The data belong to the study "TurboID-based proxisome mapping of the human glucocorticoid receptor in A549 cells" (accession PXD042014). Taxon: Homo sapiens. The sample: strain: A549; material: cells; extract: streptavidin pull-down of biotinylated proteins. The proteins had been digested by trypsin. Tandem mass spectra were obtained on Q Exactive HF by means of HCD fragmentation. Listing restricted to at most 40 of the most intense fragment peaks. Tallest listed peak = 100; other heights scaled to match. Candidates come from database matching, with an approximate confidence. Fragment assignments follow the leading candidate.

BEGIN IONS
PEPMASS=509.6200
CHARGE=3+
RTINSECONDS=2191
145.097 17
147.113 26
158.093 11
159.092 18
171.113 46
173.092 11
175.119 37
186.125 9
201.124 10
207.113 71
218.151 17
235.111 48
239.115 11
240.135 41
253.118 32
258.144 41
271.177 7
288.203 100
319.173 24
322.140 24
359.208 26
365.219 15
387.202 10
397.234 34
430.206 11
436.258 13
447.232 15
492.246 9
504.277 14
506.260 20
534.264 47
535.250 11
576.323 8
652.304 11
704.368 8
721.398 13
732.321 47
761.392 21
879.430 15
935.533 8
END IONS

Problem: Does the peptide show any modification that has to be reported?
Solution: No, none to report.

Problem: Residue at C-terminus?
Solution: Lysine, i.e. K.

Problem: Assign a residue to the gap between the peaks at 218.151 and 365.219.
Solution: The two peaks differ by 147.068; this matches phenylalanine (F), residue mass 147.068.

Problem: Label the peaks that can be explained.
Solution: y1 +K at 147.113 | y2 +A at 218.151 | y3 +F at 365.219 | y4 +A at 436.258 | y6 +WV at 721.398 | y8 +TL at 935.533 | b2 +AT at 173.092 | y2-NH3 at 201.124 | y6-NH3 at 704.368 | y10-H2O++ at 576.323 | a2 at 145.097 | imm W at 159.092

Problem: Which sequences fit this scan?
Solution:
1. ATGKPHTLWVAFAK, very high, 99%

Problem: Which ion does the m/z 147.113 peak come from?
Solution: m/z 147.113 = y1; the last residue (K), charge 1+.

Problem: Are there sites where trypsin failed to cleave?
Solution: It has none.